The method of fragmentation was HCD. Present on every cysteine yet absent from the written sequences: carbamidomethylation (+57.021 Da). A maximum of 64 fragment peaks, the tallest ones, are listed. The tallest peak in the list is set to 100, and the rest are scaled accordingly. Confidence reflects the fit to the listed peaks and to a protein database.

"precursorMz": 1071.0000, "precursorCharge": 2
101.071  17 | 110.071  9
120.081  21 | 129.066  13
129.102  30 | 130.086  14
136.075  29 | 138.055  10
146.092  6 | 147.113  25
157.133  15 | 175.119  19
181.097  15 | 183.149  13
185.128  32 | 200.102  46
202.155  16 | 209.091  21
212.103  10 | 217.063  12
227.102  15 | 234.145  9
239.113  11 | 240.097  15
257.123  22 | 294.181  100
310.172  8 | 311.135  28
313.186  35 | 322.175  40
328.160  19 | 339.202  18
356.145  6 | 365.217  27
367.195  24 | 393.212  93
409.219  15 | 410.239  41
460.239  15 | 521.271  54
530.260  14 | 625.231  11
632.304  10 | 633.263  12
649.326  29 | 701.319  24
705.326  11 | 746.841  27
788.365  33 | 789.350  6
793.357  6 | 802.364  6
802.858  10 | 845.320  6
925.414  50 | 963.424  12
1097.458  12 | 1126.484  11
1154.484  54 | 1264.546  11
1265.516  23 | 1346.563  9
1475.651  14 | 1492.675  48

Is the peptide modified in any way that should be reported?
Yes, list cyclisation to pyroglutamate on the N-terminus.

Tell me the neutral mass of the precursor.
The m/z less the proton mass (1.00728), all multiplied by 2, is 2139.985 Da.

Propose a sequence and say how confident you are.
(pyro)-QPIAQQPLQGGDHSGNYGYK
Conf.: very likely, 90%

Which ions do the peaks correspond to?
imm Q at 101.071, imm H at 110.071, y1-H2O at 129.102, y1-NH3 at 130.086, imm Y at 136.075, y1 at 147.113, int IA-CO at 157.133, a2 at 181.097, int IA at 185.128, int AQ at 200.102, b2 at 209.091, int QQ at 257.123, a3 at 294.181, y2 at 310.172, int IAQ at 313.186, b3 at 322.175, int AQQ at 328.160, int QPL at 339.202, a4 at 365.217, y3 at 367.195, b4 at 393.212, int PIAQ at 410.239, b5 at 521.271, y4 at 530.260, b6-NH3 at 632.304, y12-NH3²⁺ at 633.263, b6 at 649.326, y6 at 701.319, y14²⁺ at 746.841, y7 at 788.365, y15-NH3²⁺ at 802.364, y15-NH3²⁺ isotope at 802.858, y8 at 925.414, y10 at 1097.458, y11 at 1154.484, y12-NH3 at 1265.516, y14-NH3 at 1475.651, y14 at 1492.675

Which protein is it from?
Heterogeneous nuclear ribonucleoprotein Q (SYNCRIP, O60506), residues 588 to 607.

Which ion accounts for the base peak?
That peak, m/z 294.181, is a3: the first 3 residues (QPI), charge 1+, minus CO.